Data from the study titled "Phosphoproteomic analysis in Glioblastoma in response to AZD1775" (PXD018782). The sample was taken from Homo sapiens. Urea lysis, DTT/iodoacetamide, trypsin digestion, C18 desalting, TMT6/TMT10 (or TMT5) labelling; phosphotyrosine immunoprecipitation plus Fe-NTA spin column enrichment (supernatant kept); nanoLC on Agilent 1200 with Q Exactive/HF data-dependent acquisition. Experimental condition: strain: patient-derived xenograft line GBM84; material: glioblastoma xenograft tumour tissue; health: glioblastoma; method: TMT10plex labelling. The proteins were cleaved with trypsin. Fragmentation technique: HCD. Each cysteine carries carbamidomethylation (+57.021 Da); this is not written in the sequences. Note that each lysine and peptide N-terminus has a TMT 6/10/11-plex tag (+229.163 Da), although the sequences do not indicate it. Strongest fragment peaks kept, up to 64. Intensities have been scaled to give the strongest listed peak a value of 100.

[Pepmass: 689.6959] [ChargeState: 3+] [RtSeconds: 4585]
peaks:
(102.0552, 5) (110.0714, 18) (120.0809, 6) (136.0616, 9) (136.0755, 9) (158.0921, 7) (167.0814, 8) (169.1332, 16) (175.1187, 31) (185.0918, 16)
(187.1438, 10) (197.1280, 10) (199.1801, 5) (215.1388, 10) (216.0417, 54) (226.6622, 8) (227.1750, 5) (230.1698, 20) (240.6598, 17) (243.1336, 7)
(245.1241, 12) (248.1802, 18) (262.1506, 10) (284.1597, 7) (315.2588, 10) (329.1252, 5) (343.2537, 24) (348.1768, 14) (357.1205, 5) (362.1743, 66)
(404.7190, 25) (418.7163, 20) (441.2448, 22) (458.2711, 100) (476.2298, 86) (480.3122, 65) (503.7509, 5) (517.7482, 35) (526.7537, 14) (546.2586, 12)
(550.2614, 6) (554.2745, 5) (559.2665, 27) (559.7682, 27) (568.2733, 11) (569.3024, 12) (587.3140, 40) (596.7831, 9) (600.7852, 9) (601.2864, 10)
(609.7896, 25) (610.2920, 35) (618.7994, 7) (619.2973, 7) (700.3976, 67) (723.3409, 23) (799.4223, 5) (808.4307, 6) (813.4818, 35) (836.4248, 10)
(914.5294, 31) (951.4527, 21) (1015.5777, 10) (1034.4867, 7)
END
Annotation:
175.1187,y(1)
262.1506,y(2)
458.2711,y(4)
587.3140,y(5)
700.3976,y(6)
813.4818,y(7)
914.5294,y(8)
1015.5777,y(9)
343.2537,b(1)
480.3122,b(2)
240.6598,b(2)(2+)
723.3409,b(3)
362.1743,b(3)(2+)
836.4248,b(4)
418.7163,b(4)(2+)
951.4527,b(5)
476.2298,b(5)(2+)
526.7537,b(6)(2+)
158.0921,y(1)-NH3
245.1241,y(2)-NH3
441.2448,y(4)-NH3
569.3024,y(5)-H2O
1034.4867,b(6)-H2O
517.7482,b(6)-H2O(2+)
568.2733,b(7)-H2O(2+)
618.7994,b(8)-H2O(2+)
315.2588,a(1)
808.4307,a(4)
169.1332,internal PV-CO
187.1438,internal TL-CO
197.1280,internal PV
199.1801,internal LI-CO
215.1388,internal TL
227.1750,internal LI
243.1336,internal IE
284.1597,internal PVS
329.1252,internal Y(ph)L-CO
357.1205,internal Y(ph)L
102.0552,imm E
110.0714,imm H
136.0755,imm Y
216.0417,imm Y(ph)
230.1698,cleaved tag
619.2973,b(8)-H2O(2+) isotope
First choice: IHY(ph)LDTTTLIEPVSR
Chance of being right: 99%
PTMs: phosphorylation on Y3; Formula: C87[13C]4H149N21[15N]O30P; Precursor error: +0.3 ppm; Matched intensity: 78%; Bonds covered: 13 of 14; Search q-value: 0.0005; From protein: Adapter molecule crk (CRK, P46108); Protein's organism: Homo sapiens; Neutral mass: 2066.066 Da; Order not shown by the fragments: P12-V13